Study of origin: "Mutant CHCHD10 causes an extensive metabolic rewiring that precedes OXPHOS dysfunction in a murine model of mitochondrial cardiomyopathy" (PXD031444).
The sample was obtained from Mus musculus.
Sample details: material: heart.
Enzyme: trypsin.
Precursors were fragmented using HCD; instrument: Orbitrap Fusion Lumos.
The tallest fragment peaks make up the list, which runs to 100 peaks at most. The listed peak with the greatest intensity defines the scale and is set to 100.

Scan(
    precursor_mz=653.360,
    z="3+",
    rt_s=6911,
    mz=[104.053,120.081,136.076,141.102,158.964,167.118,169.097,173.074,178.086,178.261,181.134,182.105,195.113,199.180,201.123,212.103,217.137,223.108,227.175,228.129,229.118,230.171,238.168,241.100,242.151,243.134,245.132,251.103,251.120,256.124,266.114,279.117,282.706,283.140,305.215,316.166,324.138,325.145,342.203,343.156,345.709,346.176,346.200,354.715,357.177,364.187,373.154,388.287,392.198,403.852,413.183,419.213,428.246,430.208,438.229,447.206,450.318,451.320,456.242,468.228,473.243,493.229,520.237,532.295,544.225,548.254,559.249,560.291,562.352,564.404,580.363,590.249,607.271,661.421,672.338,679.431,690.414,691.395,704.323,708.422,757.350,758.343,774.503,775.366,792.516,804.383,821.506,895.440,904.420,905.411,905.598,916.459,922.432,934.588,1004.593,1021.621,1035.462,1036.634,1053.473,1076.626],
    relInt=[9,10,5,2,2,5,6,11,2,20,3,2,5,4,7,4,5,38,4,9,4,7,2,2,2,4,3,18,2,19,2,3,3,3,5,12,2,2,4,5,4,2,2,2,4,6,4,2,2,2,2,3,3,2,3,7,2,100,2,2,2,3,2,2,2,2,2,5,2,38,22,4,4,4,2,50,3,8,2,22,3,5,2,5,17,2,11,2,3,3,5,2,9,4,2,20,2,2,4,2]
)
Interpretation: SYLENPAFMLLDLK[+304.2071]
How sure: almost certain, 99%
Modified residues: a TMTpro tag on K14 | Chemical formula: C85[13C]7H145N17[15N]2O25S | Calculated monoisotopic mass: 1957.0555 Da | Observed mass: 1957.058 Da
Labelled peaks:
* 451.320 = y1
* 679.431 = y3
* 564.404 = y2
* 223.108 = a2
* 251.103 = b2
* 792.516 = y4
* 316.166 = internal-PAF
* 120.081 = imm. F
* 104.053 = imm. M
* 922.432 = b8
* 447.206 = internal-PAFM
* 201.123 = internal-LD-CO
* 169.097 = internal-PA
* 364.187 = b3
* 305.215 = intact tag
* 217.137 = internal-ML-CO
* 905.598 = y5
* 758.343 = b7-NH3
* 560.291 = internal-PAFML
* 136.076 = imm. Y
* 775.366 = b7
* 342.203 = internal-LLD
* 1053.473 = b9
* 357.177 = internal-LEN
* 199.180 = internal-LL-CO
* 607.271 = b5
* 227.175 = internal-LL
* 243.134 = internal-LE
* 212.103 = internal-NP
* 661.421 = y3-H2O
* 229.118 = internal-LD
* 590.249 = b5-NH3
* 283.140 = internal-NPA
* 905.411 = b8-NH3
* 282.706 = y2 2+
* 904.420 = b8-H2O
* 245.132 = internal-ML
* 493.229 = b4
* 279.117 = internal-FM
* 757.350 = b7-H2O
* 430.208 = internal-NPAF
* 774.503 = y4-H2O
* 251.120 = internal-FM-CO
* 1036.634 = y6
* 704.323 = b6
* 520.237 = internal-YLEN
* 473.243 = internal-MLLD
* 1035.462 = b9-H2O
* 141.102 = internal-PA-CO
* 346.176 = b3-H2O
* 392.198 = internal-FML